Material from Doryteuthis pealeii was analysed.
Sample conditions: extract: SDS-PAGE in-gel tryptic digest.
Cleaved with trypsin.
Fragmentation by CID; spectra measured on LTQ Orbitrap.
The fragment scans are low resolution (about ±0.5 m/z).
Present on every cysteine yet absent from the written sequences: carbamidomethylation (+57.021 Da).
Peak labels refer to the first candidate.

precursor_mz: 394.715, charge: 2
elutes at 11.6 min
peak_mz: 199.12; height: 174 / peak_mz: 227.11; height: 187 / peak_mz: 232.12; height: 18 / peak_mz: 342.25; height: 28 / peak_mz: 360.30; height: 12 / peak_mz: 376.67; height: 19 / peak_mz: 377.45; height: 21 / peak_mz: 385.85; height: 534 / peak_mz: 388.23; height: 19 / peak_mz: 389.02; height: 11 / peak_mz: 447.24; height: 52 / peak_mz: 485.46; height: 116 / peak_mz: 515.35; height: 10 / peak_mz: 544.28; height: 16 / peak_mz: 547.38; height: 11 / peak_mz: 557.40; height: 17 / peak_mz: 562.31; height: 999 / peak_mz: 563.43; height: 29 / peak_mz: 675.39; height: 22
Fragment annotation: 447.24: y4 | 562.31: y5 | 675.39: y6 | 227.11: b2 | 544.28: y5-H2O | 199.12: a2 | 385.85: prec-H2O^2 | 563.43: y5+i
Match: LIDSQGR
Estimated confidence: 0.99
Chemical formula: C32H57N11O12; Calculated monoisotopic mass: 787.4188 Da; Matched intensity: 88%; Protein: Reflectin-like protein B1 (D3UA45); Position in protein: 71-77; Precursor neutral mass: 787.415 Da; Order not shown by the fragments: S4-R7